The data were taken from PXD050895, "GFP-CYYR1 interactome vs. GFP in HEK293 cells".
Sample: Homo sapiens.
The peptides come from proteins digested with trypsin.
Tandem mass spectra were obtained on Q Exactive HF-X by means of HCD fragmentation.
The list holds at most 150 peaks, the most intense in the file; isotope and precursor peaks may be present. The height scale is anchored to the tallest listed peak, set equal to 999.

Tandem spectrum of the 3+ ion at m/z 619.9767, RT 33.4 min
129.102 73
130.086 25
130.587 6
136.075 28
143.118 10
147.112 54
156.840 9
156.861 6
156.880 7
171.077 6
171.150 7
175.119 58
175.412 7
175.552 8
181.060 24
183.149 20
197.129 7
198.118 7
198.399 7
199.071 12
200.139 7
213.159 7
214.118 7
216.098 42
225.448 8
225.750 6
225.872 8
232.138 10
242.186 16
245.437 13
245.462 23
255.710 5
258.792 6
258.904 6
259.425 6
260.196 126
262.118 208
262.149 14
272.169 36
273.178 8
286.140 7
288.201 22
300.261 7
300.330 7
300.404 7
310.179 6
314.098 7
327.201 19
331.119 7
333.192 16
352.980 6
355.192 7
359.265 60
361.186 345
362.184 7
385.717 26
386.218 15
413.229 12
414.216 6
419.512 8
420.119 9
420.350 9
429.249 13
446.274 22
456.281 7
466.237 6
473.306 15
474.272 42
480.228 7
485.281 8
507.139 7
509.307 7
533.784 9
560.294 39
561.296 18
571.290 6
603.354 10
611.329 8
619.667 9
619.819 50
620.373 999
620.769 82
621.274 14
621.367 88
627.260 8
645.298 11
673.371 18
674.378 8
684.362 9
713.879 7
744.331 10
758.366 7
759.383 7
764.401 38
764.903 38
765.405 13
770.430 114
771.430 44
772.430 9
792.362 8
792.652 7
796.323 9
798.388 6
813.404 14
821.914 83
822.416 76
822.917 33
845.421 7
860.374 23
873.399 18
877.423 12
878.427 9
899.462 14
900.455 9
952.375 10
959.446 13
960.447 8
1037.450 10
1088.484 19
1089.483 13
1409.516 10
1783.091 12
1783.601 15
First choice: SQDGTRSQVEPLFTHR (very high, 99%)
Calculated mass: 1856.9129 Da
Mass error: -2.5 ppm
Intensity explained: 22%
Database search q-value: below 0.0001
Source protein: Integrator complex assembly factor WDR73 (WDR73, Q6P4I2)
Residues: 313-328
Taxon: Homo sapiens
Observed mass: 1856.908 Da
Order not fixed by the main ion series: S1-Q2, G4-R6, S7-Q8, T14-H15
What each peak is: 175.119: y1; 199.071: b2-NH3; 216.098: b2; 314.098: b3-NH3; 331.119: b3; 385.717: y6^2; 386.218: y6^2 iso1; 413.229: y3; 480.228: b9^2; 560.294: y4; 561.296: y4 iso1; 645.298: b6; 673.371: y5; 674.378: y5 iso1; 764.401: y13^2; 764.903: y13^2 iso1; 765.405: y13^2 iso2; 770.430: y6; 771.430: y6 iso1; 772.430: y6 iso2; 813.404: y14-NH3^2; 821.914: y14^2; 822.416: y14^2 iso1; 822.917: y14^2 iso2; 860.374: b8; 877.423: y15-NH3^2; 899.462: y7; 959.446: b9; 960.447: b9 iso1; 1088.484: b10; 1089.483: b10 iso1